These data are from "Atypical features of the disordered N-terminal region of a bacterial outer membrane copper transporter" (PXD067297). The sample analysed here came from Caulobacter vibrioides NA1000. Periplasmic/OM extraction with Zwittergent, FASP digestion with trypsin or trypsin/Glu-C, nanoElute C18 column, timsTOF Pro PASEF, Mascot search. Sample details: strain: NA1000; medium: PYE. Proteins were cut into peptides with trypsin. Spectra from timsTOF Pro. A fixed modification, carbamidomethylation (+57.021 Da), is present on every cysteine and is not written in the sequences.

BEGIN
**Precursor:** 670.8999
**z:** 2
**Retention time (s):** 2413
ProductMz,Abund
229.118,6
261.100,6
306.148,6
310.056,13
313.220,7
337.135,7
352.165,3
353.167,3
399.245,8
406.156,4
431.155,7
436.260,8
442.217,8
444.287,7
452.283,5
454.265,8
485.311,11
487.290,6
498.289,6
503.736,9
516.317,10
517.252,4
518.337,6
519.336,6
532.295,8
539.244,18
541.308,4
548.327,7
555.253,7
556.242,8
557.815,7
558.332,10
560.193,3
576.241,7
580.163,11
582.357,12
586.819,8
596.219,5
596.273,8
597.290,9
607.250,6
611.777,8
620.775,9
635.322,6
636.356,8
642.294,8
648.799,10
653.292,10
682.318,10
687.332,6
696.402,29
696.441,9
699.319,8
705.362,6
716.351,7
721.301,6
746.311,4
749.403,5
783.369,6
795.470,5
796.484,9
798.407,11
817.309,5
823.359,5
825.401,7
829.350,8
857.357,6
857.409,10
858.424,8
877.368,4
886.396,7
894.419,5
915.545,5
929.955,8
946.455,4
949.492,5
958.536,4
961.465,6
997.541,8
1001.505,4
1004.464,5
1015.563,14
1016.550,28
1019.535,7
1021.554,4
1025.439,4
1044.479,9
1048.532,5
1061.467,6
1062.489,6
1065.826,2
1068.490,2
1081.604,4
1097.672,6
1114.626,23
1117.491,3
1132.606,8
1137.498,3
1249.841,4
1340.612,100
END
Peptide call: LLVGYVNPPAGLK (90%)
Formula: C64H105N15O16
Monoisotopic mass: 1339.7864 Da
Explained intensity: 13%
Cleavages seen: 8 of 12
Protein match: Cytochrome c1 (CCNA_00507, A0A0H3C704)
Location: 163-175
Taxon: Caulobacter vibrioides
Precursor neutral mass: 1339.785 Da
Order taken from the database: P9-G11, L12-K13
Ions assigned: 485.311 = y5, 557.815 = y11++, 582.357 = y6, 696.402 = y7, 795.470 = y8, 958.536 = y9, 1015.563 = y10, 1081.604 = b11, 1114.626 = y11